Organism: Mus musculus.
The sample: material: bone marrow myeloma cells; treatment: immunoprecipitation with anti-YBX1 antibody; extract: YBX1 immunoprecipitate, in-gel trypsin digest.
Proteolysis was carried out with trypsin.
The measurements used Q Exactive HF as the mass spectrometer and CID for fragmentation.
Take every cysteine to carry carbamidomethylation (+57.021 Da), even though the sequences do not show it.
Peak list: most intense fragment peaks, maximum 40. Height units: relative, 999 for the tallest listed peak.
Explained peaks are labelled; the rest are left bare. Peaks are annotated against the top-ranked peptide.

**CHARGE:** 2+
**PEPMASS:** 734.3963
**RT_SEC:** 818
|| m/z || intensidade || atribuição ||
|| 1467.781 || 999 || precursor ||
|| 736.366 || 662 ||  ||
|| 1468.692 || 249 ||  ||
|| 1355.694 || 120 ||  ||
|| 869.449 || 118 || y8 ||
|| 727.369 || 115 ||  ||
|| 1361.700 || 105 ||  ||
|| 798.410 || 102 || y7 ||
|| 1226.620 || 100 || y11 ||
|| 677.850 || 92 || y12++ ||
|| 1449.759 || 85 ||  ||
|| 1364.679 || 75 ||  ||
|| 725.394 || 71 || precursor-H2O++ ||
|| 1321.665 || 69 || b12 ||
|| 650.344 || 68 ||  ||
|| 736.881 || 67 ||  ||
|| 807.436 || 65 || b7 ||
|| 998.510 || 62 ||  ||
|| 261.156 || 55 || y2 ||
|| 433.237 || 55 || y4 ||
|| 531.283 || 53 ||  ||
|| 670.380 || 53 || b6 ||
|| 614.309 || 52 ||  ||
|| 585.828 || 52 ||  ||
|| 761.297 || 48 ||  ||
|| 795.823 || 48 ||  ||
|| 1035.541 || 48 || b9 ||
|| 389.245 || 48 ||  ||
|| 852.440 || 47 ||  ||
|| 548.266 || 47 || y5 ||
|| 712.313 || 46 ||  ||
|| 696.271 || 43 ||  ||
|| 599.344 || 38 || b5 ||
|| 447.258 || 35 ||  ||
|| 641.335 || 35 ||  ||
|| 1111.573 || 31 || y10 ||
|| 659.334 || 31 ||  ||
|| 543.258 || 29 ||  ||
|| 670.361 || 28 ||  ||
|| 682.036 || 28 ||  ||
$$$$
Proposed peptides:
- LKDLEAHIDTANK - 0.99
Backbone bonds with an ion: 10 of 12
Source protein: Myosin-9 (Myh9, Q8VDD5)
Taxon: Mus musculus
Measured neutral mass: 1466.778 Da
Termini: one end was not made by the enzyme